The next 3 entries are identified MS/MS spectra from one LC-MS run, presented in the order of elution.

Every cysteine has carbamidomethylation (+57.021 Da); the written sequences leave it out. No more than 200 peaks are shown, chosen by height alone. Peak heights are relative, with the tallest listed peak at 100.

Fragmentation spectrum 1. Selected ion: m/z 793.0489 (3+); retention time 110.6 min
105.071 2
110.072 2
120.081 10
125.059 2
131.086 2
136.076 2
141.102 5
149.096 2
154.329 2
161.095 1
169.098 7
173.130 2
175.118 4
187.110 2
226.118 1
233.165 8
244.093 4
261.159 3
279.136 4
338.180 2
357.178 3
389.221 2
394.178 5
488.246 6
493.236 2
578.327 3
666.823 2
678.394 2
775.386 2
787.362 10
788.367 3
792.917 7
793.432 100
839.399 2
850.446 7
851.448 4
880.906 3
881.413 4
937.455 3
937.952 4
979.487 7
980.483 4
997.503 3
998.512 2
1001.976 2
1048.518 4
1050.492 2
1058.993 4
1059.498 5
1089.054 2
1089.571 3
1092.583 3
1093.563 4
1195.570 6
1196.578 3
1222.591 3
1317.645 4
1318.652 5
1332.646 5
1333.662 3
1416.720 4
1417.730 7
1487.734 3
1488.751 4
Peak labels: {"175.118": "y1", "1048.518": "y9", "1195.570": "y10", "1332.646": "y11", "666.823": "y11++", "880.906": "y14++", "937.455": "y15++", "1001.976": "y16++", "1058.993": "y17++", "261.159": "b2", "1050.492": "y17-NH3++", "233.165": "a2", "787.362": "p-NH3+++", "357.178": "internal NEI", "110.072": "imm(H)", "120.081": "imm(F)", "881.413": "y14++ 13C", "937.952": "y15++ 13C", "1059.498": "y17++ 13C", "1196.578": "y10 13C"}
Likeliest peptide: LFNEINQWHFQNENTSTVR
P(correct): 90%
Molecular formula: C105H153N31O33; Bonds covered: 8 of 18; Residues whose order the peaks leave open: L1-F2, N6-W8, Q11-V18

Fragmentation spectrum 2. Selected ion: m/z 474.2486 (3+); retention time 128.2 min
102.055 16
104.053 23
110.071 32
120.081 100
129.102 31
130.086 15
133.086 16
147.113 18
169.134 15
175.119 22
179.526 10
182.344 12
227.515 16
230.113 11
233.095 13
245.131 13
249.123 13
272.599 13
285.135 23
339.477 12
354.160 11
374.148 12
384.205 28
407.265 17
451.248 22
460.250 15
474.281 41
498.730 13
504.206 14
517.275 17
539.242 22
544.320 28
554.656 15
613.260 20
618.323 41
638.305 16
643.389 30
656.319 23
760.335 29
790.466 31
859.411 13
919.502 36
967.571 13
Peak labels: {"147.113": "y1", "407.265": "y3", "544.320": "y4", "643.389": "y5", "790.466": "y6", "919.502": "y7", "460.250": "y7++", "129.102": "y1-H2O", "130.086": "y1-NH3", "451.248": "y7-H2O++", "354.160": "b3-NH3", "613.260": "b5-H2O", "760.335": "b6-H2O", "859.411": "b7-H2O", "498.730": "b8-H2O++", "230.113": "a2", "245.131": "internal IM", "285.135": "internal HF", "384.205": "internal FVH", "102.055": "imm(E)", "104.053": "imm(M)", "110.071": "imm(H)", "120.081": "imm(F)"}
Likeliest peptide: QEIMEFVHFLK
P(correct): 99%
Molecular formula: C67H101N15O17S; Bonds covered: 6 of 10; Residues whose order the peaks leave open: Q1-M4, F9-L10

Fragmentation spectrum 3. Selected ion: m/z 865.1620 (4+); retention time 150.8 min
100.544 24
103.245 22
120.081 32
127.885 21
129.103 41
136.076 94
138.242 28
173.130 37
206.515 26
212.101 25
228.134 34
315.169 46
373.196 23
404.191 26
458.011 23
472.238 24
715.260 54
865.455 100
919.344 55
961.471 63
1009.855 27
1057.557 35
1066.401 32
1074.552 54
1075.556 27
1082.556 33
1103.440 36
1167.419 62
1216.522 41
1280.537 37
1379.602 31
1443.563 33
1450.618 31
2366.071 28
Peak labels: {"715.260": "y5", "919.344": "y7", "1066.401": "y8", "1167.419": "y9", "1280.537": "y10", "1443.563": "y11", "961.471": "b10", "1074.552": "b11", "129.103": "y1-H2O", "1450.618": "y12-CH4SO", "2366.071": "y22-H2O", "173.130": "a2", "228.134": "internal LN", "120.081": "imm(F)", "136.076": "imm(Y)", "1075.556": "b11 13C"}
Likeliest peptide: SLGLNNFASGILGGVTGGVTQAYLTM[Oxidation]GFCTCM[Oxidation]K
P(correct): 90%
Molecular formula: C148H237N39O48S4; Bonds covered: 8 of 32; Residues whose order the peaks leave open: S1-G10, L12-A22, G27-F28, C29-K33

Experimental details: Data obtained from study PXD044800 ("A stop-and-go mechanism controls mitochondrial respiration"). The material is from Saccharomyces cerevisiae. Conditions of this sample: material: mitochondria. Enzyme: trypsin. Source instrument: Orbitrap Exploris 480.